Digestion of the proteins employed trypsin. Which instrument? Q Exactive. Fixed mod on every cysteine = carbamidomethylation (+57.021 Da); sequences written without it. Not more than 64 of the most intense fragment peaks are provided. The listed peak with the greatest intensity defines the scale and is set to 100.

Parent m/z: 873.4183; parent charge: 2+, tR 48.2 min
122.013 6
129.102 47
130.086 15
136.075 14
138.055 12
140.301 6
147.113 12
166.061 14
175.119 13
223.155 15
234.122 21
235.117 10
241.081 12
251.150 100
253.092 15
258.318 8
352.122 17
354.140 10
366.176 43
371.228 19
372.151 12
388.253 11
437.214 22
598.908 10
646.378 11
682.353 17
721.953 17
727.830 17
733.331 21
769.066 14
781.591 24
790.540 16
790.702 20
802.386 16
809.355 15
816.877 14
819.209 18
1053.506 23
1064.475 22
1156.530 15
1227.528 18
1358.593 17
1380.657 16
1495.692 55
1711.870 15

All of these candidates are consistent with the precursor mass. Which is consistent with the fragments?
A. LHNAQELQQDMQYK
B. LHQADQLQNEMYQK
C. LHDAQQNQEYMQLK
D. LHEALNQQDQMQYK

C; LHDAQQNQEYMQLK. Matching b and y ions: 5 for A, 5 for B, 13 for C and 4 for D.

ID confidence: near certain, 99%
Fragment annotation:
y1 147.113
y3 388.253
y5 682.353
y8 1053.506
y11 1380.657
y12 1495.692
y13++ 816.877
b2 251.150
b3 366.176
b4 437.214
b9 1064.475
b10 1227.528
b11 1358.593
y1-H2O 129.102
y1-NH3 130.086
y3-NH3 371.228
a2 223.155
int HD 253.092
int NQE-H2O 354.140
int NQE 372.151
immonium Y 136.075